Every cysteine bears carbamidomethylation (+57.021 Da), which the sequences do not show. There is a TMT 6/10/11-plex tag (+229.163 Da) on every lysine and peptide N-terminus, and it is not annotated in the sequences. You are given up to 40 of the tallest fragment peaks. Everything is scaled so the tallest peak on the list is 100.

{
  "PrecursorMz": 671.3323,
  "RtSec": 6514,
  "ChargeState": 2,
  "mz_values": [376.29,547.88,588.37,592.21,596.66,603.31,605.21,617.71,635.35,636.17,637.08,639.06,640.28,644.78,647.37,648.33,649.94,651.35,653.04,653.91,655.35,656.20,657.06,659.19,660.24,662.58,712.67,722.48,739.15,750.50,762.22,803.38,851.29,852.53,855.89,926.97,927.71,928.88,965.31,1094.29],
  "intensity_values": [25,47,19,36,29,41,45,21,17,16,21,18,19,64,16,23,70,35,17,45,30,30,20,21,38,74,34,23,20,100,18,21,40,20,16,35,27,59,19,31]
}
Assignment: IM(ox)LFTNEDN
How sure: secure
Lower-ranked matches: n/a
Theoretical neutral mass: 1340.6485 Da; Mass error: +1.1 ppm; Cleavages seen: 4 of 8; Source protein: X-ray repair cross-complementing protein 6 (XRCC6, P12956); Specificity: one end was not made by the enzyme; Residues the ladder does not order: I1-L3, E7-N9
Matched peaks:
b4	750.50
precursor-H2O++	662.58
b3	603.31
b5	851.29
y5	592.21
y6	739.15
b6	965.31

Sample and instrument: Sample origin: Homo sapiens. Recorded for this sample: run type: fraction series; material: hiPSC-derived pancreatic endocrine cells and adult pancreatic islets (mixed in TMT pool); extract: basic pH reversed-phase peptide fraction. Digestion protease: trypsin. Instrument: Orbitrap Fusion (fragmentation by CID). MS2 resolution: low (0.5 m/z tolerance).